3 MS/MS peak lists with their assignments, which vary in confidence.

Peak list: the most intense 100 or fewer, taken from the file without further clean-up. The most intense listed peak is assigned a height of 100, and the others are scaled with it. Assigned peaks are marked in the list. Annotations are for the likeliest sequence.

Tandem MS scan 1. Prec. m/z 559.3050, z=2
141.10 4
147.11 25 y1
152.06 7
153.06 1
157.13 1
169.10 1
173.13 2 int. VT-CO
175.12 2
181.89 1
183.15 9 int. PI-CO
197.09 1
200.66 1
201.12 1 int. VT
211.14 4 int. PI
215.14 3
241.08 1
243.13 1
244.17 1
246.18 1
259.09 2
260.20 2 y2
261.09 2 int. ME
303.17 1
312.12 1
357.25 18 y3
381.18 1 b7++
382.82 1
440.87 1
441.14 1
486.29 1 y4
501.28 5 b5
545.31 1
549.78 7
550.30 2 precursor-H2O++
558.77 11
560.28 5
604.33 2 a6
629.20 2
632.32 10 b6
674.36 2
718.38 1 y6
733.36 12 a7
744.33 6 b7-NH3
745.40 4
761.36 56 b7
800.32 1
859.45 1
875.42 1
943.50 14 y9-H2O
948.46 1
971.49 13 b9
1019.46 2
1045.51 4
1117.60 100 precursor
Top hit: RGSVTMEPIK
Est. probability: 99%
PTMs: none; Mass error: -0.6 ppm; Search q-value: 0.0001; Protein match: Putative serine/threonine-protein kinase C01C4.3 (C01C4.3, Q11090); Protein's organism: Caenorhabditis elegans; Measured neutral mass: 1116.595 Da

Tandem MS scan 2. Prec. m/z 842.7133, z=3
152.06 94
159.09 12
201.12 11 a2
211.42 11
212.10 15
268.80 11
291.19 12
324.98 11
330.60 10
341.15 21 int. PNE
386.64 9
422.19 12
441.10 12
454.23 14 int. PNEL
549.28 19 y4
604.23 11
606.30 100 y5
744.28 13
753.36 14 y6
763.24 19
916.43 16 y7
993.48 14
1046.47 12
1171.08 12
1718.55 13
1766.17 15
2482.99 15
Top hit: EVPNELPYNDYFEYFGPNYR
Est. probability: 60%
Measured neutral mass: 2525.118 Da

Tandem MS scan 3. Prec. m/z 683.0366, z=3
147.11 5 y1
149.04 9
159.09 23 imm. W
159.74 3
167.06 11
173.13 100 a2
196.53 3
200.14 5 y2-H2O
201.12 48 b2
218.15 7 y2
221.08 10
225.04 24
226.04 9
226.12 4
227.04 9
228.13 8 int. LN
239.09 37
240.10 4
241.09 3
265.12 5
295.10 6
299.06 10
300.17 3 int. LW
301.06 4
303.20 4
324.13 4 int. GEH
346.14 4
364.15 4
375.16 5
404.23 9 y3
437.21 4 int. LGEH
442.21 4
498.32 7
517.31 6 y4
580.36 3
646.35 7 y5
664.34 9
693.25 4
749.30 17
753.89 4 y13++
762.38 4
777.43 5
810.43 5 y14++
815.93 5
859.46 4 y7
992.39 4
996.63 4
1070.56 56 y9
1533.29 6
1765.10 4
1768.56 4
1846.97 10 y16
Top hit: SLLNLGEHLPNNVELWAK
Est. probability: 99%
PTMs: none; Mass error: -0.9 ppm; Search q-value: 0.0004; Protein match: FH2 domain-containing protein (CELE_Y55F3AM.13, Q9N362); Protein's organism: Caenorhabditis elegans; Measured neutral mass: 2046.088 Da

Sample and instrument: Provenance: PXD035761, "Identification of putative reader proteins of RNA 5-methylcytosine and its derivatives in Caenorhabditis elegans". The sample was prepared from Caenorhabditis elegans. Protein digestion was performed with trypsin. Acquisition was done on Q Exactive. These are deconvoluted peaks, so an ion of higher charge, the precursor included, can appear at its 1+ m/z.